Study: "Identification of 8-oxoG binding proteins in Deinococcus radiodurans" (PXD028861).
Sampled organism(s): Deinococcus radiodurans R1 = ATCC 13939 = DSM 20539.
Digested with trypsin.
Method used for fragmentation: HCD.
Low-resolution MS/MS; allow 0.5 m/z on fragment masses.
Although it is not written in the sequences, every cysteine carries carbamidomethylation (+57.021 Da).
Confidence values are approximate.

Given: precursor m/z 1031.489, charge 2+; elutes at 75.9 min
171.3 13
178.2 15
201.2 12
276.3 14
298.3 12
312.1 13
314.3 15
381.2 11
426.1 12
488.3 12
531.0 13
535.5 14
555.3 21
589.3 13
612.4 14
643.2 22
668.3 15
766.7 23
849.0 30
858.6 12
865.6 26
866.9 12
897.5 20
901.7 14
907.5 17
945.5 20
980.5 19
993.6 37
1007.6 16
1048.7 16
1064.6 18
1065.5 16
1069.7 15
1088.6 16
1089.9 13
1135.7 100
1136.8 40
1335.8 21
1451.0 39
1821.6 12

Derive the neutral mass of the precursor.
The value is 2060.963 Da, the product of (m/z − 1.00728) and 2.

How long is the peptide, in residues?
19 amino acid residues.

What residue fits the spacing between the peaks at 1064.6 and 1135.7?
The gap comes to 71.1. The residue that fits is alanine (A), residue mass 71.0.

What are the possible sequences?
{"ATPDQVDTVAAQVCASCLR": "99%"}

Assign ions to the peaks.
y10+ 1135.7; y10+ isotope 1136.8; y13+ 1451.0; y8+ 993.6; y7+ 865.6; y12+ 1335.8; y17++ 945.5; y9+ 1064.6; y9+ isotope 1065.5; b11+ 1069.7; y4+ 535.5; b6+ 612.4

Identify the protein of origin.
Ribosomal protein S2-related protein (DR_2241, Q9RS86), residues 407 to 425.

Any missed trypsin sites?
Count: 0.

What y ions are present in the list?
y4, y7, y8, y9, y10, y12, y13 and y17.

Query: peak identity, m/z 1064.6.
The annotation at m/z 1064.6 is y9+, which stands for the last 9 residues (AQVCASCLR), charge 1+.